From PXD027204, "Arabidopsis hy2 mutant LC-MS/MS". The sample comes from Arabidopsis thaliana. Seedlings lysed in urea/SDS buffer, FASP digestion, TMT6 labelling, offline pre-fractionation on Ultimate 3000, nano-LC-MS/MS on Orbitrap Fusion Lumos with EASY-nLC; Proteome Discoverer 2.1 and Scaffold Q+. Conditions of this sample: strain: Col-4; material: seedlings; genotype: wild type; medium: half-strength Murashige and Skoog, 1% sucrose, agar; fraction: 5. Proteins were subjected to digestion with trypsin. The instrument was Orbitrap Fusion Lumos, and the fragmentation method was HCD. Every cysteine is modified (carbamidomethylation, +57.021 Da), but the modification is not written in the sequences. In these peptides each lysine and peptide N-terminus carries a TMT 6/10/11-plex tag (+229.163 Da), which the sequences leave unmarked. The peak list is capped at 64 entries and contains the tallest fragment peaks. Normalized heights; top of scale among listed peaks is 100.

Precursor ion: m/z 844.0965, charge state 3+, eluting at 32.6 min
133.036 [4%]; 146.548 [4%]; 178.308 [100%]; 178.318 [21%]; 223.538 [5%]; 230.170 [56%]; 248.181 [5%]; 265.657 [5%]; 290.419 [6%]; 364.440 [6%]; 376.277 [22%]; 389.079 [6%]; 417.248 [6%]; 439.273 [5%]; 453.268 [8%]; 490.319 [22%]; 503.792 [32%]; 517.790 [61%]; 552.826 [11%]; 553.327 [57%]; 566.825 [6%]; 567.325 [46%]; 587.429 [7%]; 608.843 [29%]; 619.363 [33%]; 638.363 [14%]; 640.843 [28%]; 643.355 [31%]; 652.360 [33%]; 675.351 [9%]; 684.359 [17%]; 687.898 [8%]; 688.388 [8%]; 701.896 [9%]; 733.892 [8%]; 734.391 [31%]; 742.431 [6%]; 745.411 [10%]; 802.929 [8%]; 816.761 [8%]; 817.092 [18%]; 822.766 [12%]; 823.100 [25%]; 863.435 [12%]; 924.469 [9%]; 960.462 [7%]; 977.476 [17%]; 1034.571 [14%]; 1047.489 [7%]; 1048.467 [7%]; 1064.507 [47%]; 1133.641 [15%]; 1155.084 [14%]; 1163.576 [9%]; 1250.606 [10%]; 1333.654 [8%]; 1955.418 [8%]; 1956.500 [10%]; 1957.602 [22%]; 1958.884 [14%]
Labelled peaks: 376.277 -> y1, 490.319 -> y2, 619.363 -> y3, 734.391 -> y4, 863.435 -> y5, 977.476 -> y6, 1064.507 -> y7, 1163.576 -> y8, 1250.606 -> y9, 587.429 -> b1, 453.268 -> b4++, 1034.571 -> b5, 517.790 -> b5++, 1133.641 -> b6, 567.325 -> b6++, 640.843 -> b7++, 684.359 -> b8++, 733.892 -> b9++, 1047.489 -> y7-NH3, 1333.654 -> y10-CH4SO, 675.351 -> b8-H2O++, 822.766 -> parent-CH4SO+++, 230.170 -> intact tag, 823.100 -> parent-CH4SO+++ isotope
Match: KTGCEVM(ox)SVSNEDENK - 99%
Chemical formula: C95[13C]12H179N24[15N]3O38S2; Calculated mass: 2529.2659 Da; Error: +0.7 ppm; Explained intensity: 49%; Measured neutral mass: 2529.268 Da; Order not fixed by the main ion series: T2-C4